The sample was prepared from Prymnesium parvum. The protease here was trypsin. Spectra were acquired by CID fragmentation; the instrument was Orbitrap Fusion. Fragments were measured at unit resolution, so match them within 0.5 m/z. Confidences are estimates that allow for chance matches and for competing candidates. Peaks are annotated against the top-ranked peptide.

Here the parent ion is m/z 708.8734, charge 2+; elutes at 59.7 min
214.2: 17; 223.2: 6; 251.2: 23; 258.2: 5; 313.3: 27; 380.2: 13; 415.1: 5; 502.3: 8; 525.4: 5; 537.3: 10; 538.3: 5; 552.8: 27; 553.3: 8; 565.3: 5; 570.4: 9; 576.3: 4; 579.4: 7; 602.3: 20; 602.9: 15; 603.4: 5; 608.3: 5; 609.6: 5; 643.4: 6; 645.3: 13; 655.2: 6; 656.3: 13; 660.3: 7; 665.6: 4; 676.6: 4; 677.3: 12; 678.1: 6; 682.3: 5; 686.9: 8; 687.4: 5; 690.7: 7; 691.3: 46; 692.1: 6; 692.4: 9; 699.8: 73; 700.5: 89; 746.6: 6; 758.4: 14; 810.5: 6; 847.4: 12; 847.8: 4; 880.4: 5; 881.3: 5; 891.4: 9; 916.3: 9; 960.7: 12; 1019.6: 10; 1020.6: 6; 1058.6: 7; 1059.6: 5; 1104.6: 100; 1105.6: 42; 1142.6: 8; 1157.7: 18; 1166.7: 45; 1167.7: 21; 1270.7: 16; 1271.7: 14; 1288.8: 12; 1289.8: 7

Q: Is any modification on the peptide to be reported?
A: No reportable modification.

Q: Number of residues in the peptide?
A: Its length is 13 residues.

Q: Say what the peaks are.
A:
ion	m/z
y6	576.3
y7 +T	677.3
y9 +TL	891.4
y10 +Q	1019.6
y11 +F	1166.7
b2 +HL	251.2
b12	1270.7
y2-H2O	258.2
y7-NH3	660.3
b3-H2O	380.2
a2	223.2
precursor-H2O²⁺	699.8
y10 M+1	1020.6
y11 M+1	1167.7
b12 M+1	1271.7

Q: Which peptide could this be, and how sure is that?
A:
#1 HLFQTLTATAGEK (0.99)